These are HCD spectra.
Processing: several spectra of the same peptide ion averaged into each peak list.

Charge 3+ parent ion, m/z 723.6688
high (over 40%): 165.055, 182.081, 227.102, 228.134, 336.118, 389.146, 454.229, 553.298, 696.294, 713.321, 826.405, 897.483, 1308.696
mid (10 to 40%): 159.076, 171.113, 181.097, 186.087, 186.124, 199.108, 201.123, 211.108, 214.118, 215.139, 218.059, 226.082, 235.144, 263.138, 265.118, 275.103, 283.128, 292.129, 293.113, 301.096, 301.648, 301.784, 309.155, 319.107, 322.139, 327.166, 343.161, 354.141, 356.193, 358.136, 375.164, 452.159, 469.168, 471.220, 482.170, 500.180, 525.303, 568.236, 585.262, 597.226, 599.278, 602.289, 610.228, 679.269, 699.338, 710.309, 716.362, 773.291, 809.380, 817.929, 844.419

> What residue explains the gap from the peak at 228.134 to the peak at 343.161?
Difference 115.027, in line with aspartate (D) (residue mass 115.027).

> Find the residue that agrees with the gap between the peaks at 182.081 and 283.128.
The observed gap, 101.047, agrees with the residue mass of threonine (T), 101.048.

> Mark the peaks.
  182.081 y1
  283.128 y2
  500.180 y4
  228.134 b2
  343.161 b3
  471.220 b4
  585.262 b5
  713.321 b6
  826.405 b7
  265.118 y2-H2O
  322.139 y3-H2O
  482.170 y4-H2O
  610.228 y5-H2O
  773.291 y6-H2O
  211.108 b2-NH3
  568.236 b5-NH3
  696.294 b6-NH3
  809.380 b7-NH3
  301.096 internal-C(cam)GT-H2O
  319.107 internal-C(cam)GT
  356.193 internal-NQI
  358.136 internal-DQN
  452.159 internal-YQC(cam)
  454.229 internal-PELN
  553.298 internal-PELNV
  716.362 internal-PELNVY

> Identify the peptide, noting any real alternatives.
#1 VQDQNQIPELNVYQC(cam)GTY (99%)